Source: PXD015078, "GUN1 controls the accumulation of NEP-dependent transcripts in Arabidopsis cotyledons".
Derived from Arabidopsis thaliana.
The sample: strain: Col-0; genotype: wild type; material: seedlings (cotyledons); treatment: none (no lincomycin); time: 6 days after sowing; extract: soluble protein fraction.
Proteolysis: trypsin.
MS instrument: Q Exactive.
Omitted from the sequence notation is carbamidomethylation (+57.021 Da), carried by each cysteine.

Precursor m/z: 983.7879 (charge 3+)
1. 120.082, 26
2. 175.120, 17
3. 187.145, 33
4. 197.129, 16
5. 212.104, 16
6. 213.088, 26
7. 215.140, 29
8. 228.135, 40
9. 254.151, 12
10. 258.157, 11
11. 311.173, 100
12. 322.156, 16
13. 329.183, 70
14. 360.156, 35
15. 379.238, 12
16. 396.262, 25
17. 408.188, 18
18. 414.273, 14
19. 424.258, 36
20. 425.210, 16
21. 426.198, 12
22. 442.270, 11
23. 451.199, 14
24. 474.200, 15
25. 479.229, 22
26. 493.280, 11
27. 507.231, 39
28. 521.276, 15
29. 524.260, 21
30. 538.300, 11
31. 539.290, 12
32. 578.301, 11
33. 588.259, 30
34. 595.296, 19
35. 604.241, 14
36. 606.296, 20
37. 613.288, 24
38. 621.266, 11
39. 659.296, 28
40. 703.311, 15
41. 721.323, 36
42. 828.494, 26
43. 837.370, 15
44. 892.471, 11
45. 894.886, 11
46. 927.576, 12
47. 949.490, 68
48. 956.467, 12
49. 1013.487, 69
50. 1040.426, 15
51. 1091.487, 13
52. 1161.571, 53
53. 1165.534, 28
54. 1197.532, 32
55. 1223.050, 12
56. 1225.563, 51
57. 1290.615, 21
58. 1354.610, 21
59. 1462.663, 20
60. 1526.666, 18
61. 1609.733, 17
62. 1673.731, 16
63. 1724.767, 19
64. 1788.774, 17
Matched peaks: y1 +R (175.120); y2 +M[Oxidation] (322.156); y3 +E (451.199); y4 +H (588.259); y5 +A (659.296); y8 +PSL (956.467); y9 +G (1013.487); y11 +PD (1225.563); y11++ (613.288); y12 +E (1354.610); y14 +GD (1526.666); y15 +F (1673.731); y15++ (837.370); y16 +D (1788.774); y16++ (894.886); y19++ +FFV (1091.487); y21++ +PD (1197.532); b3 +GGL (228.135); b4 +T (329.183); b5 +I (442.270); y2-CH4SO (258.157); y4-CH4SO (524.260); y5-CH4SO (595.296); y8-CH4SO (892.471); y9-CH4SO (949.490); y11-CH4SO (1161.571); y12-CH4SO (1290.615); y14-CH4SO (1462.663); y15-CH4SO (1609.733); y16-CH4SO (1724.767); y21-CH4SO++ (1165.534); b4-H2O (311.173); b5-H2O (424.258); b6-H2O (538.300); b6-NH3 (539.290); a5 (414.273); internal-LT-CO (187.145); internal-LT-H2O (197.129); internal-NP (212.104); internal-PD (213.088); internal-LT (215.140); internal-PDF (360.156); internal-NPDF (474.200); internal-PDFFV (606.296); internal-PDFFVD (721.323); F immonium (120.082)
Interpretation: GGLTINPDFFVDFGDEPDGPSLAHEM[Oxidation]R (very high)
Modified residues: oxidation on M26
Share of listed intensity explained: 81%
Cleavages seen: 17 of 26
Order not shown by the fragments: G1-L3, P7-D8, F9-V11, G14-D15, P17-D18, P20-L22